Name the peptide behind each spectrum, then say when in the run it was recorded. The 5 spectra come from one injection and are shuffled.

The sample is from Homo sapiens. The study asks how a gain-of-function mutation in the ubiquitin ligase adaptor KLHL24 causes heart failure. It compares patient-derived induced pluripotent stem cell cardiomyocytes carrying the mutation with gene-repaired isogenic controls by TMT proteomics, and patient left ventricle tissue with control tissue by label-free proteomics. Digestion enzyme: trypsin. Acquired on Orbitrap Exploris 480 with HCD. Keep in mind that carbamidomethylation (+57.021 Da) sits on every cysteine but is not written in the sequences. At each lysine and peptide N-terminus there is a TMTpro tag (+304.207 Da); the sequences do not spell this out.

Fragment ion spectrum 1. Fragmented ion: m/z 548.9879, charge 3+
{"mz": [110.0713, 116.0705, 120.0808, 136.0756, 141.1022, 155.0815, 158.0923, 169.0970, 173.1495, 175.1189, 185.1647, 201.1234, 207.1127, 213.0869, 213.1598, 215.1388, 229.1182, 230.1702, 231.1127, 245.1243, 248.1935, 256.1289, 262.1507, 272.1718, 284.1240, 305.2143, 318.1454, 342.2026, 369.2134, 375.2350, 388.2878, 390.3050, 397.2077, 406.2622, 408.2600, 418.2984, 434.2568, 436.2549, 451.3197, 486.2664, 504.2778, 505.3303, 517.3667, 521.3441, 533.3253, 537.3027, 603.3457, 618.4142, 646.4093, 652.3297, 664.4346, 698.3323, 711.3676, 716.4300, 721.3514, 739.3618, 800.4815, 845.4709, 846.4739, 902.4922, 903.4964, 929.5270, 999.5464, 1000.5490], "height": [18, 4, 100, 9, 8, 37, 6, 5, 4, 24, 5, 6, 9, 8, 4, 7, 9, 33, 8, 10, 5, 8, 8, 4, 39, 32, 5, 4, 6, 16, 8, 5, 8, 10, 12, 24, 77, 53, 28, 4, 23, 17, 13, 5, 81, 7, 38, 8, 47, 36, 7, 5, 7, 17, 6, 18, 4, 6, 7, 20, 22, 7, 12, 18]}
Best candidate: EVLPGEIVEISR (99%)
Fragment assignments: {"158.0923": "y1-NH3", "175.1189": "y1", "245.1243": "y2-NH3", "262.1507": "y2", "284.1240": "int. PGE", "305.2143": "whole tag", "342.2026": "int. EIV", "375.2350": "y3", "397.2077": "int. LPGE", "406.2622": "a1", "434.2568": "b1", "486.2664": "y4-H2O", "504.2778": "y4", "505.3303": "a2", "533.3253": "b2", "603.3457": "y5", "618.4142": "a3", "646.4093": "b3", "716.4300": "y6", "800.4815": "b5", "845.4709": "y7", "902.4922": "y8", "903.4964": "y8 iso1", "929.5270": "b6", "999.5464": "y9"}
RT (min): 102.9

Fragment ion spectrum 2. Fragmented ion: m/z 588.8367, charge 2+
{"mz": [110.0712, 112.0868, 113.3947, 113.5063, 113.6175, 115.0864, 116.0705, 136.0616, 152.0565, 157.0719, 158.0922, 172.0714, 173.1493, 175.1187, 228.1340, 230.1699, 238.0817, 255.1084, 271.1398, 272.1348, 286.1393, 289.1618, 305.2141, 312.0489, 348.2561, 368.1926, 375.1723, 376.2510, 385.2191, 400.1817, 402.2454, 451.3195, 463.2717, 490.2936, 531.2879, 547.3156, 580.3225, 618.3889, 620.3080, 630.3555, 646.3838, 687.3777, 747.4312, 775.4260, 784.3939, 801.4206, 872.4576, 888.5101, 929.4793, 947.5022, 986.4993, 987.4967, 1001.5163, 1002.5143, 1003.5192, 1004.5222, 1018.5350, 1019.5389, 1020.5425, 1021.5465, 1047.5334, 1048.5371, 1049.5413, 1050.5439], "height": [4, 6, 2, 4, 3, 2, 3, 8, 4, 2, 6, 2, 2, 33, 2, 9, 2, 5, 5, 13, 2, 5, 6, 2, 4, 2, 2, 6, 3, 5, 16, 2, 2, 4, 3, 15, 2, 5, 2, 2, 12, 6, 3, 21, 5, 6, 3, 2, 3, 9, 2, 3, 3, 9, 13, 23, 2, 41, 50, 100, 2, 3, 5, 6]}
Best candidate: ANGVEINR (99%)
Fragment assignments: {"112.0868": "imm. R-NH3", "158.0922": "y1-NH3", "175.1187": "y1", "271.1398": "int. NGV", "272.1348": "y2-NH3", "286.1393": "int. GVE", "289.1618": "y2", "305.2141": "whole tag", "348.2561": "a1", "376.2510": "b1", "385.2191": "y3-NH3", "400.1817": "int. NGVE", "402.2454": "y3", "490.2936": "b2", "531.2879": "y4", "547.3156": "b3", "580.3225": "parent-NH3²⁺", "618.3889": "a4", "630.3555": "y5", "646.3838": "b4", "687.3777": "y6", "747.4312": "a5", "775.4260": "b5", "784.3939": "y7-NH3", "801.4206": "y7", "888.5101": "b6"}
RT (min): 56.5

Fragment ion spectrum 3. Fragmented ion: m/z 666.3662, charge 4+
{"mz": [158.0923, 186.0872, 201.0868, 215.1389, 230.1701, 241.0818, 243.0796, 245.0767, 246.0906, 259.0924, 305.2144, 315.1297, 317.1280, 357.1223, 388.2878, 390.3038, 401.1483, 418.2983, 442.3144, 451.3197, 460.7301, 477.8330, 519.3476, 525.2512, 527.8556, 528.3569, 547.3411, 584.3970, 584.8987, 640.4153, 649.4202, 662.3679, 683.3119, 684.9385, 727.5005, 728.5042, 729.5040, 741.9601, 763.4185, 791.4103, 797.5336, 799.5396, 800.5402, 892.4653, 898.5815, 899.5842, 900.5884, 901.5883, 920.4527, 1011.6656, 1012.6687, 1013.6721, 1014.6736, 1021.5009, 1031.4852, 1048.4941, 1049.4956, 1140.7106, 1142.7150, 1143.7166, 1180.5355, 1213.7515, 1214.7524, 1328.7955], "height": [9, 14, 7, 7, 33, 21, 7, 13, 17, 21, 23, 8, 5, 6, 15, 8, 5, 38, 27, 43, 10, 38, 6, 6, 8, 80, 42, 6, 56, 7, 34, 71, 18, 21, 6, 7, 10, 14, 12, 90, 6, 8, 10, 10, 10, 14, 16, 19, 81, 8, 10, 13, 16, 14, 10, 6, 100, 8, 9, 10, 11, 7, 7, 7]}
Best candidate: LEDEEEMNAELTAKK (99%)
Fragment assignments: {"158.0923": "int. NA-CO", "186.0872": "int. NA", "201.0868": "int. AE", "215.1389": "int. LT", "241.0818": "int. EE-H2O", "245.0767": "int. ED", "246.0906": "int. MN", "259.0924": "int. EE", "305.2144": "whole tag", "315.1297": "int. NAE", "317.1280": "int. MNA", "390.3038": "a1", "418.2983": "b1", "442.3144": "y2²⁺", "451.3197": "y1", "477.8330": "y3²⁺", "519.3476": "a2", "528.3569": "y4²⁺", "547.3411": "b2", "584.8987": "y5²⁺", "640.4153": "y6-H2O²⁺", "649.4202": "y6²⁺", "662.3679": "b3", "684.9385": "y7²⁺", "741.9601": "y8²⁺", "763.4185": "a4", "791.4103": "b4", "920.4527": "b5", "1021.5009": "a6", "1031.4852": "b6-H2O", "1049.4956": "b6", "1180.5355": "b7"}
RT (min): 93.4

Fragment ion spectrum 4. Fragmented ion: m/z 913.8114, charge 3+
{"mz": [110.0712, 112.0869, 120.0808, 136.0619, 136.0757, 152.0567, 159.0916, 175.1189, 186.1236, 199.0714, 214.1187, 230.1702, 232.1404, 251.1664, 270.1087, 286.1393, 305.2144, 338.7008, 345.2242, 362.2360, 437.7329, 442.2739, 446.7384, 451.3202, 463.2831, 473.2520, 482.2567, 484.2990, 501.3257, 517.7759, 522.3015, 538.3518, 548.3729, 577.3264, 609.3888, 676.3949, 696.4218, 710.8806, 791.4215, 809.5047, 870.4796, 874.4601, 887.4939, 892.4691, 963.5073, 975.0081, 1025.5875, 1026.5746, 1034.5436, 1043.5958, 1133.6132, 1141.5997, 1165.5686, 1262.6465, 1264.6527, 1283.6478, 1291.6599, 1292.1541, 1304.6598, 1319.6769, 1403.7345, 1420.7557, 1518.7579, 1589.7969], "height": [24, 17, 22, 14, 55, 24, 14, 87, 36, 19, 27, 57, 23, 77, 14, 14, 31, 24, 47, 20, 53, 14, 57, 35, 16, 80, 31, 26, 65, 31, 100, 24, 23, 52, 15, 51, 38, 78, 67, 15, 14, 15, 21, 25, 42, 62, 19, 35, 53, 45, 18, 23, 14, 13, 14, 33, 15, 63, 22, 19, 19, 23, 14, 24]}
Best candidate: GTGGVDTAAVADVYDISNIDRIGR (99%)
Fragment assignments: {"112.0869": "imm. R-NH3", "136.0757": "imm. Y", "175.1189": "y1", "214.1187": "int. GGV", "232.1404": "y2", "251.1664": "y4²⁺", "286.1393": "int. VAD", "305.2144": "whole tag", "345.2242": "y3", "362.2360": "b1", "463.2831": "b2", "484.2990": "y4-NH3", "501.3257": "y4", "522.3015": "y9²⁺", "577.3264": "b4", "676.3949": "b5", "710.8806": "y12²⁺", "791.4215": "b6", "874.4601": "b7-H2O", "892.4691": "b7", "963.5073": "b8", "975.0081": "y18²⁺", "1025.5875": "y9-H2O", "1026.5746": "y9-NH3", "1034.5436": "b9", "1043.5958": "y9", "1133.6132": "b10", "1141.5997": "y10-NH3", "1304.6598": "y11-NH3", "1319.6769": "b12", "1403.7345": "y12-NH3", "1420.7557": "y12", "1518.7579": "y13-NH3", "1589.7969": "y14-NH3"}
RT (min): 109.5

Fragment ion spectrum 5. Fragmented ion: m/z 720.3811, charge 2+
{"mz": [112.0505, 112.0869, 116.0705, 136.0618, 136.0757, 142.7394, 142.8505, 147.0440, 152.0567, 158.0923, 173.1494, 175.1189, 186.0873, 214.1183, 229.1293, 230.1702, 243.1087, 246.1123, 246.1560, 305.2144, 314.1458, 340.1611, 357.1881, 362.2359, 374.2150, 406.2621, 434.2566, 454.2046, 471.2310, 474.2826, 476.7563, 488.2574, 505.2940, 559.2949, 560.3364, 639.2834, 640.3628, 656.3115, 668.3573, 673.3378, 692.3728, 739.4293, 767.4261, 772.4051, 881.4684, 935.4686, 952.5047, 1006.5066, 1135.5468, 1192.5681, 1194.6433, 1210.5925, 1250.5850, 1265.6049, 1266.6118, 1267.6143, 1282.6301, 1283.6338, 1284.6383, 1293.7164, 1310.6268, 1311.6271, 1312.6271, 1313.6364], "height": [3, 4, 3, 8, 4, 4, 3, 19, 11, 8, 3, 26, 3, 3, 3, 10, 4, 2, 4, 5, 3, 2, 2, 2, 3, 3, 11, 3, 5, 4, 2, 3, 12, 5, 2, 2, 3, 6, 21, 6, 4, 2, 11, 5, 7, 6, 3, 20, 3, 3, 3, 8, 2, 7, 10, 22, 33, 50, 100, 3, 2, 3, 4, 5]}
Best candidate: EAYVNANQAR (99%)
Fragment assignments: {"112.0869": "imm. R-NH3", "136.0757": "imm. Y", "158.0923": "y1-NH3", "175.1189": "y1", "229.1293": "y2-NH3", "246.1560": "y2", "305.2144": "whole tag", "314.1458": "int. ANQ", "357.1881": "y3-NH3", "374.2150": "y3", "406.2621": "a1", "434.2566": "b1", "471.2310": "y4-NH3", "488.2574": "y4", "505.2940": "b2", "559.2949": "y5", "640.3628": "a3", "656.3115": "y6-NH3", "668.3573": "b3", "673.3378": "y6", "739.4293": "a4", "767.4261": "b4", "772.4051": "y7", "881.4684": "b5", "935.4686": "y8", "952.5047": "b6", "1006.5066": "y9"}
RT (min): 55.4